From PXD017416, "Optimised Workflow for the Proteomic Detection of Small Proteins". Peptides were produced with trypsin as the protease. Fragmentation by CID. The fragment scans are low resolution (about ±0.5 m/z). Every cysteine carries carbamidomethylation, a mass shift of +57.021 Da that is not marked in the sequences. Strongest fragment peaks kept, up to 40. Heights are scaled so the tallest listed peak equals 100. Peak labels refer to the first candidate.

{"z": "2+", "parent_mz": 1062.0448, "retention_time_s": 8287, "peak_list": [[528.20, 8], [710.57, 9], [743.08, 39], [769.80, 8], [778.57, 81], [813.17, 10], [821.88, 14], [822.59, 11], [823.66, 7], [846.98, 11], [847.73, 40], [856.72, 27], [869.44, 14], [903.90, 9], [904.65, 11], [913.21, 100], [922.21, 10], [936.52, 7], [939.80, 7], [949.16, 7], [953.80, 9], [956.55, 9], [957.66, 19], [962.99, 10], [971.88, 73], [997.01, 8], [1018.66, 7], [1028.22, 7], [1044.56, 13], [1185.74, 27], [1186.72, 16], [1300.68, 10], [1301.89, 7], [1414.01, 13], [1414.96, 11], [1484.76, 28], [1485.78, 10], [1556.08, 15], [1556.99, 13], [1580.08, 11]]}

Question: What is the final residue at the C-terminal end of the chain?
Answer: Tyrosine [Y].

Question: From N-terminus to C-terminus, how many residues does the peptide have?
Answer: Length: 20 residues.

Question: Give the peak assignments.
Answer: 710.57 (y7+) | 847.73 (y16++) | 904.65 (y17++ +L) | 957.66 (b9+) | 1185.74 (b11+ +DL) | 1300.68 (b12+ +D) | 1414.01 (b13+ +L) | 1484.76 (b14+ +A) | 743.08 (b14++) | 1556.08 (b15+ +A) | 778.57 (b15++) | 922.21 (b18++ +SSI) | 971.88 (b19++ +V) | 869.44 (b8-NH3+) | 939.80 (b9-H2O+) | 913.21 (b18-H2O++) | 1044.56 (a10+) | 1186.72 (b11+ 13C) | 1414.96 (b13+ 13C) | 1485.78 (b14+ 13C) | 1556.99 (b15+ 13C)

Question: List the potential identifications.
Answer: DTVLVDKDADLDLAASSIVY
Estimated confidence: almost certain
Could also be: none in contention

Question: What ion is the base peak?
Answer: Ion b18-H2O++ is the peak at m/z 913.21: the first 18 residues (DTVLVDKDADLDLAASSI), charge 2+ after loss of water.

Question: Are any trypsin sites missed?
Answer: Total missed: 1 (after K7).

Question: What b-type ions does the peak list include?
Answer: b9, b11, b12, b13, b14, b15, b18 and b19.